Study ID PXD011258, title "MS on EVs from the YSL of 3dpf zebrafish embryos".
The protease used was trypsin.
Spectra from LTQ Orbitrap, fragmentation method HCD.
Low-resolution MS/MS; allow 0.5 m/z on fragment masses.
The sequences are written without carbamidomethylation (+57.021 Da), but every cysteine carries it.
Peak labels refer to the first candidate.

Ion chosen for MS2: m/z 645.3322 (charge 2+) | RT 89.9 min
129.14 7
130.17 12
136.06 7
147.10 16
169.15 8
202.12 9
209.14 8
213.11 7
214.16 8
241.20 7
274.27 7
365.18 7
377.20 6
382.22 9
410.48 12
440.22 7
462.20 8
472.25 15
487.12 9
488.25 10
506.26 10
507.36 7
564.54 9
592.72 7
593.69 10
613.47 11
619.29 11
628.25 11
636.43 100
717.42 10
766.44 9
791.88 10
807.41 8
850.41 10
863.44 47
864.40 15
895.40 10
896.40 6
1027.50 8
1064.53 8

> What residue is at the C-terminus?
Lysine, K.

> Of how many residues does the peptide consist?
It contains 11 residues.

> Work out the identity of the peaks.
147.10 y1 +K, 377.20 y3 +MV, 506.26 y4 +E, 619.29 y5 +L, 766.44 y6 +F, 863.44 y7 +P, 1064.53 y9 +SN, 129.14 y1-H2O, 130.17 y1-NH3, 488.25 y4-H2O, 209.14 b2-NH3, 895.40 b8-H2O, 1027.50 b9-NH3, 636.43 prec-H2O++, 864.40 y7 13C

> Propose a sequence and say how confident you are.
QPSNPFLEMVK (confidence 0.99)

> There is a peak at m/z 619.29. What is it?
Ion y5 is the peak at m/z 619.29: the last 5 residues (LEMVK), charge 1+.

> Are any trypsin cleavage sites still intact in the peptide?
It has none.

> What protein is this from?
PDS5 cohesin-associated factor B (pds5b, A0A0R4IP12), residues 592 to 602.